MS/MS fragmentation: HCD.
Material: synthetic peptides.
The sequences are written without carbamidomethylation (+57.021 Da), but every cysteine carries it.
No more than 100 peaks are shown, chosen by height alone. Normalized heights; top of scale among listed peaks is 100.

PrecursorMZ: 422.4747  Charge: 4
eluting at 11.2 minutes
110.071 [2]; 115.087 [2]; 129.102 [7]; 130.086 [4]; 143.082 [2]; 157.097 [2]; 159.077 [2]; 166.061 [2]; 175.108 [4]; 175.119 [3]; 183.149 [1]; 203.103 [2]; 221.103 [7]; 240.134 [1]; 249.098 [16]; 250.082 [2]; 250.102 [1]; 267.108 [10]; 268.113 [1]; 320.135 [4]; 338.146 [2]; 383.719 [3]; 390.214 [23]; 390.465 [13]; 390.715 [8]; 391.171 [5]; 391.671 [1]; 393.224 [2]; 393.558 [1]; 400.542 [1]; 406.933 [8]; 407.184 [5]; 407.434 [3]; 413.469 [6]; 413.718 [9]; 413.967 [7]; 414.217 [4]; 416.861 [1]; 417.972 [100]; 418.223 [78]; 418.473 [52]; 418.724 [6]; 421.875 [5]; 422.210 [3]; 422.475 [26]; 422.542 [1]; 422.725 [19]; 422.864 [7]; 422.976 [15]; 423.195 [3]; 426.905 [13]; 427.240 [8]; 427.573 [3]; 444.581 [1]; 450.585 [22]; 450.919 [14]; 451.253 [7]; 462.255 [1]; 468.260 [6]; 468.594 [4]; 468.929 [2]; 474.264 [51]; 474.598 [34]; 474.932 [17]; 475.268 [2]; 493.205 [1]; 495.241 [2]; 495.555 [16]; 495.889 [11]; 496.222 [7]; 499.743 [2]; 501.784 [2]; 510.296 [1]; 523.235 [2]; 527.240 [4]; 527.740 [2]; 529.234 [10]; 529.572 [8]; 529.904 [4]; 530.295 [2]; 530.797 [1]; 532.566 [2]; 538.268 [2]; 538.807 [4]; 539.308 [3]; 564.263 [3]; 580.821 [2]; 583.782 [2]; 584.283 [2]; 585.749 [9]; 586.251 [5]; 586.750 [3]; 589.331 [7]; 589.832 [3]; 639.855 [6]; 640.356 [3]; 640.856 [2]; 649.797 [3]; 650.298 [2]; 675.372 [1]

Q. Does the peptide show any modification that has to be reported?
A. None.

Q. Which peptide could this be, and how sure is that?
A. EHAATTGPRPGPPSRR - very high

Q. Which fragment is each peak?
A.
417.972 p-H2O++++
418.223 p-NH3++++
418.473 p-NH3++++ M+1
474.264 y(14)+++
474.598 y(14)+++ M+1
422.475 p++++
390.214 y(15)++++
450.585 y(13)+++
422.725 p++++ M+1
474.932 y(14)+++ M+2
249.098 b(2)-H2O+
422.976 p++++ M+2
450.919 y(13)+++ M+1
390.465 y(15)++++ M+1
426.905 y(12)+++
267.108 b(2)+
427.240 y(12)+++ M+1
390.715 y(15)++++ M+2
589.331 y(11)++
451.253 y(13)+++ M+2
418.724 p-NH3++++ M+2
639.855 y(12)++
391.171 b(4)-H2O+
538.807 y(10)++
320.135 b(3)-H2O+
175.108 int(TT-CO)
589.832 y(11)++ M+1
427.573 y(12)+++ M+2
640.356 y(12)++ M+1
175.119 y(1)+
383.719 y(7)++
539.308 y(10)++ M+1
203.103 int(TT)
530.295 y(10)-NH3++
393.224 y(11)+++
110.071 imm. H
501.784 y(9)-NH3++
475.268 y(14)+++ M+3
338.146 b(3)+
640.856 y(12)++ M+2
159.077 int(TG)
143.082 int(AA)
115.087 int(AA-CO)
580.821 y(11)-NH3++
538.268 b(11)++
675.372 y(13)++
510.296 y(9)++
393.558 y(11)+++ M+1
250.102 b(2)-H2O+ M+1
530.797 y(10)-NH3++ M+1
268.113 b(2)+ M+1